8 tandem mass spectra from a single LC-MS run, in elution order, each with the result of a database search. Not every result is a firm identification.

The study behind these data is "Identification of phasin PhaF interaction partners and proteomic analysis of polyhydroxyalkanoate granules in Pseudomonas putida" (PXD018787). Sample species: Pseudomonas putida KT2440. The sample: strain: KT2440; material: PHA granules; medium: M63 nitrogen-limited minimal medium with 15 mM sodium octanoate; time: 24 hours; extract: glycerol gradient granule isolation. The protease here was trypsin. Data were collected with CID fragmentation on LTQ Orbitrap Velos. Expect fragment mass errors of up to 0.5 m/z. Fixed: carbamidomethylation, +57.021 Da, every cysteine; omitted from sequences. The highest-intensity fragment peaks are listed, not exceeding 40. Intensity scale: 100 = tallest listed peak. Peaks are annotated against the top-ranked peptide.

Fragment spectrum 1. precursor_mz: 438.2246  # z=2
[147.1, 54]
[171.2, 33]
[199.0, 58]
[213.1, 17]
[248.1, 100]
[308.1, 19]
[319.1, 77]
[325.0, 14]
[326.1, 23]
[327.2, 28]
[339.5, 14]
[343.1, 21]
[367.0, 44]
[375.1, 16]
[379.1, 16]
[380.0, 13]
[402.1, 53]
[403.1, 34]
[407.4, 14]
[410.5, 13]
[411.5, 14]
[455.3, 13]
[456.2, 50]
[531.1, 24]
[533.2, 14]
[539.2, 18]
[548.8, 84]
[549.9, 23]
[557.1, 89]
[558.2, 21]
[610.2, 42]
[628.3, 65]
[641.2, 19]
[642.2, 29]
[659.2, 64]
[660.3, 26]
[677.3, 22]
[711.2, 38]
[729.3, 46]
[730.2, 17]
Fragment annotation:
147.1: y1
248.1: y2
319.1: y3
677.3: y6
199.0: b2
327.2: b3
456.2: b4
557.1: b5
628.3: b6
729.3: b7
531.1: y5-H2O
539.2: b5-H2O
171.2: a2
558.2: b5 M+1
730.2: b7 M+1
ID: VVQETATQ
Confidence: 0.99

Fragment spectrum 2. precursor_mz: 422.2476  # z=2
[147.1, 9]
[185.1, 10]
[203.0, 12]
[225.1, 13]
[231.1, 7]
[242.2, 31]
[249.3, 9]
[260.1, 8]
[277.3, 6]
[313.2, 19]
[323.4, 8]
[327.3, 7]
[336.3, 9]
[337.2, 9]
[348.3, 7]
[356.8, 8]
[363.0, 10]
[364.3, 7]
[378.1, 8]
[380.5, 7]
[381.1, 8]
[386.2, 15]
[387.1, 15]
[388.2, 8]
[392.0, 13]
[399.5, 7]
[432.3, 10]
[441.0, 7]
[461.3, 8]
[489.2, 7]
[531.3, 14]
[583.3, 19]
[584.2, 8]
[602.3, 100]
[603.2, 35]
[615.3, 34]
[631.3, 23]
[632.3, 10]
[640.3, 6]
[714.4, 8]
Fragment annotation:
147.1: y1
432.3: y4
531.3: y5
602.3: y6
242.2: b2
313.2: b3
640.3: b6
356.8: y7-H2O++
225.1: b2-NH3
603.2: y6 M+1
ID: LQAVVEGK
Confidence: 0.90

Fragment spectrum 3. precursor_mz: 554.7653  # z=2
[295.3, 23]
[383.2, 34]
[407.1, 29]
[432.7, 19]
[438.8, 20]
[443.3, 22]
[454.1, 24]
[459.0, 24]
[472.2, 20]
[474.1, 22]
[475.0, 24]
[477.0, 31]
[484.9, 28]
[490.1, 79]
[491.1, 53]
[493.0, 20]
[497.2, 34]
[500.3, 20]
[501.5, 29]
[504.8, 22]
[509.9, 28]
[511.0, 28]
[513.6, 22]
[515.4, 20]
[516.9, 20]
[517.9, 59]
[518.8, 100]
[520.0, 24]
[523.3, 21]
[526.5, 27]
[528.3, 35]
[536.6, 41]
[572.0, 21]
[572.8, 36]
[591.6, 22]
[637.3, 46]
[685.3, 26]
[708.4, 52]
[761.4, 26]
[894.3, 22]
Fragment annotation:
490.1: y6
637.3: y7
708.4: y8
894.3: y10
472.2: b5
383.2: b4-H2O
454.1: b5-H2O
ID: VDGEAFAGGSAK
Confidence: 0.75

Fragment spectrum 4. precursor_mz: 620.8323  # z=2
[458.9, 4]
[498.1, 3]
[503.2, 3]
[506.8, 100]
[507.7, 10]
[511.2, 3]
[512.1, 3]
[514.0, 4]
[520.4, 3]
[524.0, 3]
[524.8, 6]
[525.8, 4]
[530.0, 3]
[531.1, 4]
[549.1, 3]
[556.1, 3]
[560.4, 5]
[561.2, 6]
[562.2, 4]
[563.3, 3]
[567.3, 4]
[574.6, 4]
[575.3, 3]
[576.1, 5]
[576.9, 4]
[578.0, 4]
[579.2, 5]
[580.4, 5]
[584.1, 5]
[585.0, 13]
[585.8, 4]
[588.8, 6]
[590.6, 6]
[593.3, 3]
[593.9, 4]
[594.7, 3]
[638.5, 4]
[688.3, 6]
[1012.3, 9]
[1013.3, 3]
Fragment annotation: none
ID: unassigned

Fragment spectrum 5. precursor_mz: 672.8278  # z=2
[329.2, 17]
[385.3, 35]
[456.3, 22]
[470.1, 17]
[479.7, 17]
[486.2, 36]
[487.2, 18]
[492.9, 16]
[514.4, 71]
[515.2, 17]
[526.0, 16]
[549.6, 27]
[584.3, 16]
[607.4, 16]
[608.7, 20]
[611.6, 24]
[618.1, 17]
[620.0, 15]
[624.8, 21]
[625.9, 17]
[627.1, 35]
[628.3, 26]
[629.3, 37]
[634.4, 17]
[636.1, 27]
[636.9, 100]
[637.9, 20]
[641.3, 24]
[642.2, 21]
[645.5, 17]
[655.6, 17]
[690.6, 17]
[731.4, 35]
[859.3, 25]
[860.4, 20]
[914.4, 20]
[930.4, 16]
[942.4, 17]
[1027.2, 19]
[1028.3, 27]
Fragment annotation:
385.3: y3
731.4: y7
930.4: y9
514.4: y10++
607.4: y12++
942.4: b10-H2O
486.2: y4 or b5
859.3: b9 or y8
ID: MDAPAQSSATPLR
Confidence: 0.99

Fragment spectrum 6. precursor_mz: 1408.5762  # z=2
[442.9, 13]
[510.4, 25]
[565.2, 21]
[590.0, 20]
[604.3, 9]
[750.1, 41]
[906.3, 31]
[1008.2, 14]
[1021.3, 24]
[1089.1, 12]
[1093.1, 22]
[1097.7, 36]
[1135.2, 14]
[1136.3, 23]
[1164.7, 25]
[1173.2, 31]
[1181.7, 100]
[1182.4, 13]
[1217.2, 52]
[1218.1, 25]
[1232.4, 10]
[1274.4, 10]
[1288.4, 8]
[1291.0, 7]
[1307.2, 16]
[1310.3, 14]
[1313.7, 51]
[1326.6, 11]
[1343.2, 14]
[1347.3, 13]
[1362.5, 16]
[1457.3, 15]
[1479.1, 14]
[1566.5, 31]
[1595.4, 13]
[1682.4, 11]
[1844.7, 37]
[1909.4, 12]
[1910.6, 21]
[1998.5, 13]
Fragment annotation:
590.0: y5
750.1: y6
906.3: y8
1021.3: y9
1135.2: y10
1998.5: y18
1097.7: y20++
1181.7: y22++
1217.2: y23++
1566.5: b16
1910.6: b19
1232.4: y11-H2O
1682.4: y15-NH3
ID: (-17.03)-QAEAAPAPVAEVCSDSDNDGVCDNVDK
Confidence: 0.90

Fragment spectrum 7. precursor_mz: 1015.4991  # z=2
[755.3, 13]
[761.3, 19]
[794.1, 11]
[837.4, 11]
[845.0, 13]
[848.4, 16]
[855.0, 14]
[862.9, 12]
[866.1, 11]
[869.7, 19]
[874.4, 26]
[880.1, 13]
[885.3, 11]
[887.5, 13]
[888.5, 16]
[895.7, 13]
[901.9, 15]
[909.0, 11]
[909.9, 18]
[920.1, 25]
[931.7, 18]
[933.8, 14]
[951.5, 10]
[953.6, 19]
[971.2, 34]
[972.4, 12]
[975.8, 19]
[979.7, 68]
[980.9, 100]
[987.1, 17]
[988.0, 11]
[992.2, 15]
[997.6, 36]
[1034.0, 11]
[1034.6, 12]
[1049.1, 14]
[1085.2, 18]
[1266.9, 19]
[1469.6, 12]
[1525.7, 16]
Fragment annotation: none
ID: unidentified

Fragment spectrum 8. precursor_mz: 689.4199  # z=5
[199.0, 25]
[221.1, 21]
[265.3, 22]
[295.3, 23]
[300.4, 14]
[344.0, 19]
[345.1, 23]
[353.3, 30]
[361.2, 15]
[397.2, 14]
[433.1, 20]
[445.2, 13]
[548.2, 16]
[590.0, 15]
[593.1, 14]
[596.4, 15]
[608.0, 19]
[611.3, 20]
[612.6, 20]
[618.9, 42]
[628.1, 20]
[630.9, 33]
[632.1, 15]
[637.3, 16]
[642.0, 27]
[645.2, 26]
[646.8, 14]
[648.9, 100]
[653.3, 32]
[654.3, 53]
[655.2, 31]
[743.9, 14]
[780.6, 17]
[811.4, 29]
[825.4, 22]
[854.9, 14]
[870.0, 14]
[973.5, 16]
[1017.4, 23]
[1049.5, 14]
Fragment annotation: none
ID: no peptide assigned